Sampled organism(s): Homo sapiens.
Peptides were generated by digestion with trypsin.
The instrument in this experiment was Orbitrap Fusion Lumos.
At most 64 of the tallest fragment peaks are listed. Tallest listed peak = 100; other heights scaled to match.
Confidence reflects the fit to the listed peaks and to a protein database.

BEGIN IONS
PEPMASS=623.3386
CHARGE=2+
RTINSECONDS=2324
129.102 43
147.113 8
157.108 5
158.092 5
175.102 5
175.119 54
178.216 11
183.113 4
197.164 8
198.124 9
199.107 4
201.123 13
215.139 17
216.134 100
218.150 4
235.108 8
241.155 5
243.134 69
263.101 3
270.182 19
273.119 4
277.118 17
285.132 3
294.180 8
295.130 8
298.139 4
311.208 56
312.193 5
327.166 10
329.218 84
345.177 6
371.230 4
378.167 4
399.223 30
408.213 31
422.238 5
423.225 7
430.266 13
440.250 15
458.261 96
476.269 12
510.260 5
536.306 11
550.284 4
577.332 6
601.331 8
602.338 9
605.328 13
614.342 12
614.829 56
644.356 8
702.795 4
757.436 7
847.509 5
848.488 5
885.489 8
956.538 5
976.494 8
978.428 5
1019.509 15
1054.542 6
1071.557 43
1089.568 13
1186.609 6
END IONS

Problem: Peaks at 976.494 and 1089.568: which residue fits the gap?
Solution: The step is 113.074; leucine or isoleucine (L/I) has residue mass 113.084 and matches it.

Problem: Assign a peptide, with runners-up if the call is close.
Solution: RLC[Carbamidomethyl]TLLQADR
Probability: 99%

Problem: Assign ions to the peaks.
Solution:
ion	m/z
y1+ +R	175.12
y8+	976.49
y9+ +L	1089.57
b5+	644.36
b6+ +L	757.44
b7+ +Q	885.49
b8+ +A	956.54
b9+ +D	1071.56
y1-H2O+	157.11
y1-NH3+	158.09
y2-NH3+	273.12
b9-NH3+	1054.54
p-H2O++	614.34
p-NH3++	614.83